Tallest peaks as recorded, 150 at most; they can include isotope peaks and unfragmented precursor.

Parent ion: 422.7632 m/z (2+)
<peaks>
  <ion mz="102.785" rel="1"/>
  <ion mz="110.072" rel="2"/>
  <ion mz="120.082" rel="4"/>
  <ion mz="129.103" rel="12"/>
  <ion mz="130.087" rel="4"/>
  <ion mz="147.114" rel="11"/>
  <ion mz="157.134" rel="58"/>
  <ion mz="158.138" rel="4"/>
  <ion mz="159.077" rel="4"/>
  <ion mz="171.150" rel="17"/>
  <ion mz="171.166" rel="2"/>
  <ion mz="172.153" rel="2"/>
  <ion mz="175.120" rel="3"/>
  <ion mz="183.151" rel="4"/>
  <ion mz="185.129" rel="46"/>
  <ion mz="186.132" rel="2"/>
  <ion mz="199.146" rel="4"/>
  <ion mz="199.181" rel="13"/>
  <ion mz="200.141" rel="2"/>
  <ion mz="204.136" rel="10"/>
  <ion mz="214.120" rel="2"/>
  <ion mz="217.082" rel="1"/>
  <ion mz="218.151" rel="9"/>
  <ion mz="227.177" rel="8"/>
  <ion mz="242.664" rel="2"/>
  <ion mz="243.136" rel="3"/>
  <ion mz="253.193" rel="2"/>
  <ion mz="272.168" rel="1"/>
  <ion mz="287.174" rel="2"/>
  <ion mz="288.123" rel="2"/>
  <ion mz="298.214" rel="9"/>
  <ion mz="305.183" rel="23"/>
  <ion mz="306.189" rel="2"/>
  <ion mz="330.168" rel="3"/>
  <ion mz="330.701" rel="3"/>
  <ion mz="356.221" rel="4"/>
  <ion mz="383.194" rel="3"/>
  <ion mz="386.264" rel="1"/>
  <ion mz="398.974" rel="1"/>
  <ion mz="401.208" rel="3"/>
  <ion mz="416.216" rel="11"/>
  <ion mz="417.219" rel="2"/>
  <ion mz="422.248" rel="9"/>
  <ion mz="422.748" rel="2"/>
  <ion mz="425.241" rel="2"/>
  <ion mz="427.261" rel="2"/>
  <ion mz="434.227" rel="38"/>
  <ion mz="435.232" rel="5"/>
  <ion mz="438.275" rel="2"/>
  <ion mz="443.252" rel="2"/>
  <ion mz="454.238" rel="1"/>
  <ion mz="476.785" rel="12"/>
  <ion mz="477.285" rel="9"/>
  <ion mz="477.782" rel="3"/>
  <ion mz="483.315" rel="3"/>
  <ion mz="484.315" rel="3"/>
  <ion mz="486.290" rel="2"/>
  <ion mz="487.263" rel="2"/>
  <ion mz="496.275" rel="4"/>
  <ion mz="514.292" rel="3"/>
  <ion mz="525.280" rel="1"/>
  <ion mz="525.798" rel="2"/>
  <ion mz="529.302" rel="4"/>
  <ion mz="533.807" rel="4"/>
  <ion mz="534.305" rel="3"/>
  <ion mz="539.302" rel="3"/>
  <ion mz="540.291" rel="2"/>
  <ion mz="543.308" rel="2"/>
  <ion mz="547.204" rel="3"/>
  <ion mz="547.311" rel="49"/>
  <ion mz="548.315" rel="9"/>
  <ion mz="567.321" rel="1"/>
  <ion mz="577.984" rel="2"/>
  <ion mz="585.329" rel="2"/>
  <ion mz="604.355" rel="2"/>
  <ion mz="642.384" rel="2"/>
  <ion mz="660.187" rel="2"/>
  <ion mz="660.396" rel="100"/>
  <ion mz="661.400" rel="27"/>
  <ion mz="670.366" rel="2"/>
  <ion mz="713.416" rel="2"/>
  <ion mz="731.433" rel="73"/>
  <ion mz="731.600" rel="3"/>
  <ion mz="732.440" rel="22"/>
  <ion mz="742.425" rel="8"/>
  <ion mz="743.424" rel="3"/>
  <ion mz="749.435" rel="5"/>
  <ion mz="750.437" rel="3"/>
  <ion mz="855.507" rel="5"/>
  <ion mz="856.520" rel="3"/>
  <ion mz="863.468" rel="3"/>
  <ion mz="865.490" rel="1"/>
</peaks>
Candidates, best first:
#1 LALIESAK	high
Mods: none
Chemical formula: C38H69N9O12
Calculated mass: 843.5066 Da
Precursor mass error: +6.2 ppm
Bonds covered: 7 of 7
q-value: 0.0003
Protein: Chemotaxis protein CheA (C3Y92_08815, A0A4P6HMV1)
Neutral mass: 843.512 Da
Fragment assignments: 129.103 (y1-H2O); 130.087 (y1-NH3); 147.114 (y1); 157.134 (a2); 158.138 (a2 isotope); 159.077 (SA internal); 185.129 (b2); 186.132 (b2 isotope); 199.181 (LI-CO internal); 200.141 (y2-H2O); 217.082 (ES internal); 218.151 (y2); 227.177 (LI internal); 243.136 (IE internal); 287.174 (y3-H2O); 288.123 (ESA internal); 298.214 (b3); 305.183 (y3); 306.189 (y3 isotope); 330.168 (IES internal); 330.701 (y6^2); 356.221 (LIE internal); 401.208 (IESA internal); 416.216 (y4-H2O); 417.219 (y4-H2O isotope); 434.227 (y4); 435.232 (y4 isotope); 443.252 (LIES internal); 529.302 (y5-H2O); 547.311 (y5); 548.315 (y5 isotope); 642.384 (y6-H2O); 660.396 (y6); 661.400 (y6 isotope); 713.416 (y7-H2O); 731.433 (y7); 732.440 (y7 isotope)

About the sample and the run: Proteins were subjected to digestion with trypsin. Spectra were recorded on Orbitrap Exploris 480 using HCD fragmentation.